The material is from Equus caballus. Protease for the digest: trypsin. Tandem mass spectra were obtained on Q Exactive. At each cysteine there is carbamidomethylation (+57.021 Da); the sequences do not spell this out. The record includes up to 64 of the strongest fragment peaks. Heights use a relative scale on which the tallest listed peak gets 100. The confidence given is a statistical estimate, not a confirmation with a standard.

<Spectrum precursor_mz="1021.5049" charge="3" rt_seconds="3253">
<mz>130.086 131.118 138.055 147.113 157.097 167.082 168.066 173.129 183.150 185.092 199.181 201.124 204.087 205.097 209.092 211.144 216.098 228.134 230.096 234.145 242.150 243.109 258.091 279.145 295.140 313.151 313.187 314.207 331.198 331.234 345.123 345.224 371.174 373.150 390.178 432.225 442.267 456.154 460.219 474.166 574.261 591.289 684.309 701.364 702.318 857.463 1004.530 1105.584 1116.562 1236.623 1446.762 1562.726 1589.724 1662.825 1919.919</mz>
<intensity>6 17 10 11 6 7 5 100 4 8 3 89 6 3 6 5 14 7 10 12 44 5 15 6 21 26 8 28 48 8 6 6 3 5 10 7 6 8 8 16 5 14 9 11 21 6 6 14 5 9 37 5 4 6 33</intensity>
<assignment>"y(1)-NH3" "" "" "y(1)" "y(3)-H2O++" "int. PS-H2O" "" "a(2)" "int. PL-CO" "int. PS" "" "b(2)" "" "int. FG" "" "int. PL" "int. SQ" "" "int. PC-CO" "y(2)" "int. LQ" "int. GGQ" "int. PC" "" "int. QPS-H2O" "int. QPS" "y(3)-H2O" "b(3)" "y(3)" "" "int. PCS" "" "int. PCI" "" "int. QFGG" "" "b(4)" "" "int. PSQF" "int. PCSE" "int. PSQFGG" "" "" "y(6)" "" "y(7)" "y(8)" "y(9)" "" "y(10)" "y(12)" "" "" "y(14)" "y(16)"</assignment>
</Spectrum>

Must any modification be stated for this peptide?
No, none.

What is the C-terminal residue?
Lysine, K.

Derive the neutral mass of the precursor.
Using (m/z − 1.00728) × 3, the mass is 3061.493 Da.

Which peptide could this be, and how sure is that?
SILQPSQFGGQPCSEPLMTFRPCIPSK
Posterior probability: 99%

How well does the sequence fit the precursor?
Expected m/z 1021.5014; deviation +3.4 ppm.

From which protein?
Complement component C6 (C6, A0A5F5PZ48), residues 125 to 151.